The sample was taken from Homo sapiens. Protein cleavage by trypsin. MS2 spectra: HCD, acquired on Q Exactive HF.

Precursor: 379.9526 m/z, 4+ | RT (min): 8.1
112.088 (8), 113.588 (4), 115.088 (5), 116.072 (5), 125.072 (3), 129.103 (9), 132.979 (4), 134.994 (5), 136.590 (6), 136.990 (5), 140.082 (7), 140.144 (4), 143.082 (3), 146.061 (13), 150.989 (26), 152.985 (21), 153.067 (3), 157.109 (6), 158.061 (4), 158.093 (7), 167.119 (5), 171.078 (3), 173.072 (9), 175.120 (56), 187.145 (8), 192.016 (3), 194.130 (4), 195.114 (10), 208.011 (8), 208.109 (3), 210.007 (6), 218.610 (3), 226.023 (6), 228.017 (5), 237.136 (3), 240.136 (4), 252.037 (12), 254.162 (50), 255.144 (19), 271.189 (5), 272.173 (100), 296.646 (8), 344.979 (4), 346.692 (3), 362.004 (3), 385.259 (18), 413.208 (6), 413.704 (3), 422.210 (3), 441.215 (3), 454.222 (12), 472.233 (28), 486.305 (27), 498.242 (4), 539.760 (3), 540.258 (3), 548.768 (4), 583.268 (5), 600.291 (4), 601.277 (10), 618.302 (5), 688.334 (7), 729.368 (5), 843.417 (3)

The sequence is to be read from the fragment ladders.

The neutral mass calculated from the precursor m/z 379.9526 and charge 4+ is 1515.781 Da.

y-ion ladder, read starting at the C-terminus, from H2O plus a proton (19.018):
y1 175.120: +156.102 = R
y2 272.173: +97.053 = P
y3 385.259: +113.086 = L/I
y4 486.305: +101.046 = T
Remaining mass between the last y ion and MH+: 1030.48 = a gap that this step does not resolve

b series, reading in from the N-terminus, initial value a proton (1.007):
b2 254.162: +253.155 = a gap (could be P + R, in either order)
b? 472.233: +218.071 = a gap (could be A + M(+15.99), or M + S, in either order)
b? 601.277: +129.044 = E
b? 729.368: +128.091 = K
b? 843.417: +114.049 = N

Between the cleavages of b 843.417 and y 486.305, by the precursor mass: 188.07 = a gap (could be G + M, or S + T, in either order)

That gives (253.155 Da)(218.071 Da)EKN(188.07 Da)TLPR; these steps do not settle the rest. Each L may be isoleucine.

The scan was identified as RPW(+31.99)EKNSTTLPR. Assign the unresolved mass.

RP accounts for the 253.155 gap (calc. 253.154).
W(+31.99) accounts for the 218.071 gap (calc. 218.069).
ST accounts for the 188.07 gap (calc. 188.080).
The whole peptide comes to 1515.779 Da, against 1515.781 measured.

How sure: good, 90%
Fragment matches:
* 175.120 = y_1
* 272.173 = y_2
* 136.590 = y_2++
* 385.259 = y_3
* 486.305 = y_4
* 254.162 = b_2
* 472.233 = b_3
* 601.277 = b_4
* 729.368 = b_5
* 843.417 = b_6
* 422.210 = b_6++
* 157.109 = y_1-H2O
* 158.093 = y_1-NH3
* 255.144 = y_2-NH3
* 237.136 = b_2-NH3
* 454.222 = b_3-H2O
* 583.268 = b_4-H2O
* 413.208 = b_6-H2O++
* 413.704 = b_6-NH3++
* 112.088 = immonium R-NH3